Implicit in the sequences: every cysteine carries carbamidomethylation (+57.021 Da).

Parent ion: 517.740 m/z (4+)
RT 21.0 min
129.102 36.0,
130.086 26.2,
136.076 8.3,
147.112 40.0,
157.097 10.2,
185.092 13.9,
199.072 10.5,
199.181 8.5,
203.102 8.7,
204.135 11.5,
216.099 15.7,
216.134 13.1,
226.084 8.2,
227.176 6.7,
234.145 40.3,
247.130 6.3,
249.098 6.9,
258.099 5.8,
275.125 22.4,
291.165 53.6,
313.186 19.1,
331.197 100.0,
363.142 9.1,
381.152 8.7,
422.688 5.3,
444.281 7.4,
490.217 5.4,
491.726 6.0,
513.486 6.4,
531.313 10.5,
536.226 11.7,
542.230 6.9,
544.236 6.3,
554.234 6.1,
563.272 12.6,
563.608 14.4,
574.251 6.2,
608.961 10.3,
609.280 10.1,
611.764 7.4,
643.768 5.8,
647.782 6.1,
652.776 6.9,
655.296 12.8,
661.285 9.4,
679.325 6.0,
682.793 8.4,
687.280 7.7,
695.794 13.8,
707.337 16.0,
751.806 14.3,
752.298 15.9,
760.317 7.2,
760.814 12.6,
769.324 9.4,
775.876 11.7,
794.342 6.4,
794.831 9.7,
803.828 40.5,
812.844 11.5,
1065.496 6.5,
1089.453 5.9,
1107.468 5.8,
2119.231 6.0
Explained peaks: -
Plausible peptides: no peptide assigned
Precursor neutral mass: 2066.931 Da

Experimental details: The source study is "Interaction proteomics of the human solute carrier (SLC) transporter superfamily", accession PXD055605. Species of origin: Homo sapiens. Experimental condition: strain: HEK 293 Jump In T-REx; material: cells; genotype: overexpression of strep-HA-tagged SLC15A3; treatment: doxycycline induction; dose: 1 µg/mL doxycycline; time: 24 h induction; medium: high-glucose DMEM with 10% FBS; extract: StrepTactin affinity purification. Digestion of the proteins employed trypsin. Precursors were fragmented using HCD; instrument: Q Exactive.